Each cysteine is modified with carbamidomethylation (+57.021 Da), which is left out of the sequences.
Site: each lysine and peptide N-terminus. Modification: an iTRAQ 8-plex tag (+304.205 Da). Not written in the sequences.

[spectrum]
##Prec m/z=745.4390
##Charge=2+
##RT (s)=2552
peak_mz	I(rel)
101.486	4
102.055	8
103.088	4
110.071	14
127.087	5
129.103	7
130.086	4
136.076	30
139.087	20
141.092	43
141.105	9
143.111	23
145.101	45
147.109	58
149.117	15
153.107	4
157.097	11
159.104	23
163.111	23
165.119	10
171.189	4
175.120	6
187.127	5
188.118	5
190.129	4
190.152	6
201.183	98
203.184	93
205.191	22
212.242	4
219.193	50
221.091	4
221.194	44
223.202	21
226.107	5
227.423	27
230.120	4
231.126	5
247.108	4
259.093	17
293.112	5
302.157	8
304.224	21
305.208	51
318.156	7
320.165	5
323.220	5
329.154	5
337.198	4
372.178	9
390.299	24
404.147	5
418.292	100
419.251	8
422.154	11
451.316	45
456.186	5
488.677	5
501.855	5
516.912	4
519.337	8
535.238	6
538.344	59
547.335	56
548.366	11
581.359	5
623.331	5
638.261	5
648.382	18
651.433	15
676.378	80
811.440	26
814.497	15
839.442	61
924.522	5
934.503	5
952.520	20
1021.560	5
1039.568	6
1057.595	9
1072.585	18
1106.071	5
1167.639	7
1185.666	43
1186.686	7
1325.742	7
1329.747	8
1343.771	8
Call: IEEYISK (medium, 80%); LEEYLSK (very low, 15%)
Ions assigned for the leading candidate: b1 (418.29), b3 (676.38), b4 (839.44), y2 (538.34), b2 (547.34), y1 (451.32), Imm-Y (136.08), a4 (811.44), a1 (390.30), b5 (952.52), a3 (648.38), y6 (1072.59), y3 (651.43), y4 (814.50), int(EEY) (422.15), Imm-E (102.06), a2 (519.34), int(EEYI) (535.24), b6 (1039.57), b5-H2O (934.50), b6-H2O (1021.56)

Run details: Biological source: Capra hircus. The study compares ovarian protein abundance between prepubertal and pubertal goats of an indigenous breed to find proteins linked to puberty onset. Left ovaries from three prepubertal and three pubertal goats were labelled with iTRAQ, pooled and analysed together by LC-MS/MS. Conditions of this sample: strain: Anhui white goat; material: ovary; itraq mix: prepubertal and pubertal ovaries. Digest: trypsin. The instrument used was Q Exactive HF.